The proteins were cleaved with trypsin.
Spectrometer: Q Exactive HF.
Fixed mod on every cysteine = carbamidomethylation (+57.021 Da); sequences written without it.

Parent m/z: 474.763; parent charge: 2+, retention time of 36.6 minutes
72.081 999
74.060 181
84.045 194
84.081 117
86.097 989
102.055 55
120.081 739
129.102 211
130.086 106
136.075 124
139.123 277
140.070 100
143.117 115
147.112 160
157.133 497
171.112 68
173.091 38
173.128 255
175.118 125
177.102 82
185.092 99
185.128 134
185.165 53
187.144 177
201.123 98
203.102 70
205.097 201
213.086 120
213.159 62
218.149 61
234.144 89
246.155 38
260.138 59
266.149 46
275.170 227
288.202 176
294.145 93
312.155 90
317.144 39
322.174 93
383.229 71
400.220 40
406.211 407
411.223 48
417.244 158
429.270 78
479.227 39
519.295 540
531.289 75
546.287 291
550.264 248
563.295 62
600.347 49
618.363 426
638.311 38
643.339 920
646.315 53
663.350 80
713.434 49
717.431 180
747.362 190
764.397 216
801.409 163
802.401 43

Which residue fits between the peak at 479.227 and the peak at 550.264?
A gap of 71.037 fits alanine (A), residue mass 71.037.

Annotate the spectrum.
147.112 y(1), 234.144 y(2), 479.227 y(4), 550.264 y(5), 663.350 y(6), 764.397 y(7), 185.128 b(2), 129.102 y(1)-H2O, 130.086 y(1)-NH3, 646.315 y(6)-NH3, 747.362 y(7)-NH3, 157.133 a(2), 400.220 internal-TIAN, 74.060 Imm-T, 84.081 Imm-K-NH3, 86.097 Imm-L/I

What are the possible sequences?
{"AITIANMSK": 0.95}
Likely also present: ETVVIMGAK/2 at m/z 474.26, with 218.149 y(2), 275.170 y(3), 406.211 y(4), 519.295 y(5), 618.363 y(6), 717.431 y(7), 801.409 b(8)